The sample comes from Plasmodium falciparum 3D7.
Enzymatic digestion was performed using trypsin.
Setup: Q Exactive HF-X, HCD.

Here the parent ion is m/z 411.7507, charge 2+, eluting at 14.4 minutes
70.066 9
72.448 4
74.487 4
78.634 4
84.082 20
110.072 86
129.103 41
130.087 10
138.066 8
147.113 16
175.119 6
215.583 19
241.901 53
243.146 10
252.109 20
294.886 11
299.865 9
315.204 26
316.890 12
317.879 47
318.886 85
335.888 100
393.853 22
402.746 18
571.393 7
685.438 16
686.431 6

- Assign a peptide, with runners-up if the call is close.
  HNKKPAK (prob. 98%)

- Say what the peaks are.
  70.07: Imm-P; 84.08: Imm-K-NH3; 110.07: Imm-H; 129.10: y1-H2O; 130.09: y1-NH3; 147.11: y1; 252.11: b2; 315.20: y3; 402.75: precursor-H2O(2+); 571.39: y5; 685.44: y6

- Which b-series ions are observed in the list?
  b2.